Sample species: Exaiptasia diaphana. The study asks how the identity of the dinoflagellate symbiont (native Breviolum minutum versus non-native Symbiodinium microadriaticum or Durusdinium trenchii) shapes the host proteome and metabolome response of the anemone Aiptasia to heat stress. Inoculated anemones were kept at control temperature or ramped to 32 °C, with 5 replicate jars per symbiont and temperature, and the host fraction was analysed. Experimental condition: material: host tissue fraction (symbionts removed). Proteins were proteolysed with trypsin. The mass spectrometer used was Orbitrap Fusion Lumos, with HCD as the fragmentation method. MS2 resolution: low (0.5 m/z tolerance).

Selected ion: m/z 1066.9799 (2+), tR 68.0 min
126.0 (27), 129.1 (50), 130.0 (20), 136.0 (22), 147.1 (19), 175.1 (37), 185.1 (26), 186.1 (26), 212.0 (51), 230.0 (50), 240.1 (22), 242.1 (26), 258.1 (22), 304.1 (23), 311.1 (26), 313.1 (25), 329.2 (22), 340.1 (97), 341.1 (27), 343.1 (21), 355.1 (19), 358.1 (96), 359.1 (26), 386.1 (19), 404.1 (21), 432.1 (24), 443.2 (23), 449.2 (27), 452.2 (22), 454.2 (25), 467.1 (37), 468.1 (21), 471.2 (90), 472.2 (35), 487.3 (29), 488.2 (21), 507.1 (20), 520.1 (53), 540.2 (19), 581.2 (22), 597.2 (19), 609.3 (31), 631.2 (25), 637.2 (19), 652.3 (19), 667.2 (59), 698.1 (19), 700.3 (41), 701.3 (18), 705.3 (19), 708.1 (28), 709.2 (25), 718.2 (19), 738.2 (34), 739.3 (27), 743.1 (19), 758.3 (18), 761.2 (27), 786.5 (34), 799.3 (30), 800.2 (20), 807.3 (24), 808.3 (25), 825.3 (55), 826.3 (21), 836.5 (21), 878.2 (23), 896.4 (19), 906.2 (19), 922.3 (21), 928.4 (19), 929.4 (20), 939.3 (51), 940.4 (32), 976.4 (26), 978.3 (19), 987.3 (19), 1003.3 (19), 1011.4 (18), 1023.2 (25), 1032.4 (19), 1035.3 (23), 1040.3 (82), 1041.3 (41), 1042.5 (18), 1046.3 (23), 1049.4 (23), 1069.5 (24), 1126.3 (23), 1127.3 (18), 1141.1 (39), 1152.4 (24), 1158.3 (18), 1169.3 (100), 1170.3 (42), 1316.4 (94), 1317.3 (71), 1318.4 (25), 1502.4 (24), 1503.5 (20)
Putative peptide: [Carbamidomethyl]-ATQLC[Carbamidomethyl]SVFETNSAFANC[Carbamidomethyl]R (0.90)
Modified residues: carbamidomethylation on the N-terminus, carbamidomethylation on C5 and carbamidomethylation on C17
Molecular formula: C88H137N27O31S2
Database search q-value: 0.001
Protein match: Uncharacterized protein (A0A913YQI2)
Protein's organism: Exaiptasia diaphana
Precursor neutral mass: 2131.945 Da
Order taken from the database: N16-C17
Ion assignments: 175.1 -> y1, 449.2 -> y3, 520.1 -> y4, 667.2 -> y5, 738.2 -> y6, 825.3 -> y7, 939.3 -> y8, 1040.3 -> y9, 1169.3 -> y10, 1316.4 -> y11, 129.1 -> b1, 230.0 -> b2, 358.1 -> b3, 471.2 -> b4, 631.2 -> b5, 718.2 -> b6, 432.1 -> y3-NH3, 807.3 -> y7-H2O, 808.3 -> y7-NH3, 922.3 -> y8-NH3, 1152.4 -> y10-NH3, 212.0 -> b2-H2O, 340.1 -> b3-H2O, 454.2 -> b4-NH3, 700.3 -> b6-H2O, 799.3 -> b7-H2O, 443.2 -> a4, 359.1 -> b3 M+1, 472.2 -> b4 M+1, 826.3 -> y7 M+1, 940.4 -> y8 M+1, 1041.3 -> y9 M+1, 1170.3 -> y10 M+1, 1317.3 -> y11 M+1